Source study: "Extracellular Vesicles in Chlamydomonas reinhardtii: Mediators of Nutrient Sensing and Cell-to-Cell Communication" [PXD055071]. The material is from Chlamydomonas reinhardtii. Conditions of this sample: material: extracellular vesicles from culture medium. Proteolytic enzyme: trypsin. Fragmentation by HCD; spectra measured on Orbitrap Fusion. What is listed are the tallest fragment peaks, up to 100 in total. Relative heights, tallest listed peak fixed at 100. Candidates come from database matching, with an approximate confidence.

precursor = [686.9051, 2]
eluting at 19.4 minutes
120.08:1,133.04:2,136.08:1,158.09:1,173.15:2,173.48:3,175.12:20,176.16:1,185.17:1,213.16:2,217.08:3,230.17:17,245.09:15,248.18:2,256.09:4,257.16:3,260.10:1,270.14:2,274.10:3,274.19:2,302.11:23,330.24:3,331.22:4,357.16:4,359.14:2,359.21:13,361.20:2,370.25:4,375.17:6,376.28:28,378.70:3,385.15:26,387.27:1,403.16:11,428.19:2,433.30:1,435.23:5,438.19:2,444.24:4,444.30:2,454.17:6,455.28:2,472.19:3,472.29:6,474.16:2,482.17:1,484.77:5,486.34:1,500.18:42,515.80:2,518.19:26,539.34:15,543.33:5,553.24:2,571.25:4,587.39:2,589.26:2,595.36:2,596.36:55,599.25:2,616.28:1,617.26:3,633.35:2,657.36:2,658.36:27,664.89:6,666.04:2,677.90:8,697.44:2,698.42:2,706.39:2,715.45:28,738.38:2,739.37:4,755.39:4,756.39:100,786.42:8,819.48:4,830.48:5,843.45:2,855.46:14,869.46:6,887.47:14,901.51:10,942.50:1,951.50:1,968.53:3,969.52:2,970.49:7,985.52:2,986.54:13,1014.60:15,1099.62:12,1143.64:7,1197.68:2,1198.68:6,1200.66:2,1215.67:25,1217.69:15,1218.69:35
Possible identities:
1) [+229.1629]-ELADQTVLVR 99%
Modifications: a TMT 6/10/11-plex tag on the N-terminus; Calculated monoisotopic mass: 1371.7925 Da; Intensity explained: 29%; Cleavages seen: 9 of 9; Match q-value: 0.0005; From protein: aspartate--tRNA ligase (CHLRE_06g279150v5, A8J1X8); Species: Chlamydomonas reinhardtii; Neutral mass: 1371.796 Da; Stretches of unproven order: none
Fragment matches:
715.45  y6
658.36  b4
175.12  y1
230.17  intact tag
1014.60  y9
887.47  b6
359.21  b1
986.54  b7
1099.62  b8
901.51  y8
677.90  p-18^2
786.42  b5
472.29  b2
1198.68  b9
869.46  b6-18
543.33  b3
830.48  y7
331.22  a1
370.25  y3-17
257.16  y2-17
968.53  b7-18
444.30  a2
698.42  y6-17
587.39  y5
274.19  y2
697.44  y6-18
969.52  b7-17
387.27  y3
158.09  y1-17
486.34  y4